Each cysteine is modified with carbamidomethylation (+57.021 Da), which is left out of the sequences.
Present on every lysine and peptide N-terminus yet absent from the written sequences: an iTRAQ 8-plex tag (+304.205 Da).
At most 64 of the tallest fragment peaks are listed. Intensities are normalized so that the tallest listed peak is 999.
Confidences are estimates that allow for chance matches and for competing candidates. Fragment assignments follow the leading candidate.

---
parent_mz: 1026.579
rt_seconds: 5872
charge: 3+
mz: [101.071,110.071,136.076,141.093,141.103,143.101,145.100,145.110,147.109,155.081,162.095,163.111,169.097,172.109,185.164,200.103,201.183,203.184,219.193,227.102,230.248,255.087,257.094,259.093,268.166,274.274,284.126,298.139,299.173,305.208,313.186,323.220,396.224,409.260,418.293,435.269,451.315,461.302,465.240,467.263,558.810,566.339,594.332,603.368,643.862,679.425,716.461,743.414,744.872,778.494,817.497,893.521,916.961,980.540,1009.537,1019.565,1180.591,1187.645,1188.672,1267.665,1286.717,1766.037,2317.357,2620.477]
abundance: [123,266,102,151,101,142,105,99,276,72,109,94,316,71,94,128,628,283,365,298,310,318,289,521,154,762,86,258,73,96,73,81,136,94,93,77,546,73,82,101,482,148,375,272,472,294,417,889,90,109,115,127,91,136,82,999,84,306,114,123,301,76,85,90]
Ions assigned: 451.32 -> y1+ +K, 566.34 -> y2+ +D, 679.43 -> y3+ +L, 778.49 -> y4+ +V, 893.52 -> y5+ +D, 980.54 -> y6+ +S, 1267.67 -> y9+ +DTA, 461.30 -> b2+ +GV, 603.37 -> b4+ +AA, 716.46 -> b5+ +L, 817.50 -> b6+ +T, 1019.57 -> b8+ +SD, 1187.65 -> b10+ +PA, 1286.72 -> b11+ +V, 268.17 -> PAV internal, 313.19 -> QAI internal, 396.22 -> PAVQ internal, 101.07 -> imm. Q, 305.21 -> whole tag
Sequence: GVAALTSDPAVQAIVLDTASDVLDK (very strong, 99%)
Modified residues: only the fixed ones
Elemental formula: C121[13C]14H229N33[15N]2O45
Matched intensity: 32%
Bond coverage: 14 of 24
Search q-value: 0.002
Protein: Talin-1 (TLN1, Q9Y490)
Location: 1137-1161
Protein's organism: Homo sapiens
Neutral mass: 3076.715 Da
Order not shown by the fragments: G1-V2, S7-D8, P9-A10, Q12-L16, D17-A19

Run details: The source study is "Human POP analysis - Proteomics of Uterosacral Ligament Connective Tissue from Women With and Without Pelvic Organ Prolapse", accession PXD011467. This one is from Homo sapiens. Sample conditions: material: uterosacral ligament connective tissue. The enzyme used for digestion was trypsin. Data were collected on Q Exactive.